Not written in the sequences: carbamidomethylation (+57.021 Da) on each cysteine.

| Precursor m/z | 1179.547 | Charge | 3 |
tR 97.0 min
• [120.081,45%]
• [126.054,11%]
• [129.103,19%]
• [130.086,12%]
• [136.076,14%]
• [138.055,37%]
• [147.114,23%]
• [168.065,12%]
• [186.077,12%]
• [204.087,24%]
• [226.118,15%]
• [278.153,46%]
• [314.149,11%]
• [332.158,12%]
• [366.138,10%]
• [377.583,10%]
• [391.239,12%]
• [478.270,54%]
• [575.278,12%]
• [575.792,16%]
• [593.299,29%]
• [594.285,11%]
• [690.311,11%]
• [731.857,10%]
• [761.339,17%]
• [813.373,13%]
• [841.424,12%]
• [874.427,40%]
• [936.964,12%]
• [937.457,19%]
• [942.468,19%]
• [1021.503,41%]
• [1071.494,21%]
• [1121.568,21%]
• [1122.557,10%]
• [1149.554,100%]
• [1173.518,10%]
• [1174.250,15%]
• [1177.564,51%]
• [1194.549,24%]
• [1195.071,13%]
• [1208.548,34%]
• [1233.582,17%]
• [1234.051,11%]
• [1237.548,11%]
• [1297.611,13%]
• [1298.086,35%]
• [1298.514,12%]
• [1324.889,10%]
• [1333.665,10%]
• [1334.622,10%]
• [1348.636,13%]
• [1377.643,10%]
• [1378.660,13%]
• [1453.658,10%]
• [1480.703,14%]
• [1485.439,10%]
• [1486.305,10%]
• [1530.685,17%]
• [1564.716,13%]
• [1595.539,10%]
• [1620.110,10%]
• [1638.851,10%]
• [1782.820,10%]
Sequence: FRCPEALFQPSFLGMESCGIHETTFN[+0.9840]SIMK at M+1, 85%; else something unlisted, 15%
Modified residues: deamidation on N26
Elemental formula: C156H235N39O47S4
Calculated mass: 3534.6080 Da
Matched intensity: 51%
Bonds covered: 17 of 29
Annotated peaks:
mz,ion
120.081,Imm-F
129.103,y1-H2O
130.086,y1-NH3
147.114,y1
226.118,int QP
278.153,y2
391.239,y3
478.270,y4
575.278,b9²⁺
593.299,y5
690.311,b5
731.857,b12-H2O²⁺
761.339,b6
813.373,y14²⁺
841.424,y7
874.427,b7
942.468,y8
1021.503,b8
1071.494,y9
1149.554,b9
1173.518,precursor-NH3³⁺
1208.548,y10
1378.660,y12
1480.703,b12

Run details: Species of origin: Mus musculus. Recorded for this sample: material: extracellular matrix deposited by neonatal dermal fibroblasts; genotype: wild type; extract: decellularized matrix, urea solubilized, deglycosylated, Lys-C/trypsin digest. Digest: trypsin. Source instrument: LTQ Orbitrap Velos.